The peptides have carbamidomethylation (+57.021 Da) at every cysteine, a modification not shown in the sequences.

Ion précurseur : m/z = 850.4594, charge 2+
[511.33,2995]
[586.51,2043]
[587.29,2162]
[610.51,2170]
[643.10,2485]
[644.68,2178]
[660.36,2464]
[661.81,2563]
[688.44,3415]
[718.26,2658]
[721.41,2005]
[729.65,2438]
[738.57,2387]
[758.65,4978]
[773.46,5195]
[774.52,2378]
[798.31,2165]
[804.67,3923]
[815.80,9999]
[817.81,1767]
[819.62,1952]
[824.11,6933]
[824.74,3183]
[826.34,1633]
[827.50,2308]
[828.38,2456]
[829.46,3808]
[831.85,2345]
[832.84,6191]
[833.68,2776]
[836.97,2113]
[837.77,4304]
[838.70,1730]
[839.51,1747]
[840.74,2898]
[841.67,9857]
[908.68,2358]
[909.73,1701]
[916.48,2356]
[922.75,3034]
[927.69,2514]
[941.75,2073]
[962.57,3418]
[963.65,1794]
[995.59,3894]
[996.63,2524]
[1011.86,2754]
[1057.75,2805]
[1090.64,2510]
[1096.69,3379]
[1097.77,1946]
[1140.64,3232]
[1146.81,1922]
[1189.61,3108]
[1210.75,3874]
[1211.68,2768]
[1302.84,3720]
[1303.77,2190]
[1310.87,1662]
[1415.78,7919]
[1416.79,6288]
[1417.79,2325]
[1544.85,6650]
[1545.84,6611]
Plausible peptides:
1. KFDVNTSAVQVLIEH | high
Elemental formula: C76H122N20O24
Calculated mass: 1698.8941 Da
Precursor error: +6.0 ppm
Intensity explained: 44%
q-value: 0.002
Observed mass: 1698.904 Da
Termini: one end was not made by the enzyme
Fragment ions:
511.33  y4
587.29  b5-NH3
610.51  y5
688.44  b6-NH3
721.41  y6-NH3
738.57  y6
841.67  precursor-H2O++
908.68  y8
909.73  y8 iso1
962.57  b9
963.65  b9 iso1
995.59  y9
996.63  y9 iso1
1090.64  b10
1096.69  y10
1097.77  y10 iso1
1189.61  b11
1210.75  y11
1211.68  y11 iso1
1302.84  b12
1303.77  b12 iso1
1415.78  b13
1416.79  b13 iso1
1544.85  b14
1545.84  b14 iso1

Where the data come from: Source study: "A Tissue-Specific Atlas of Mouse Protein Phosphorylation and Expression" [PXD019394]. Origin (species): Mus musculus. Recorded for this sample: run type: fraction series; material: brain; extract: whole proteome, in-gel tryptic digest; fraction: 3. The proteins were cleaved with trypsin. Spectra were recorded on LTQ Orbitrap using CID fragmentation. Low-resolution MS/MS; allow 0.5 m/z on fragment masses.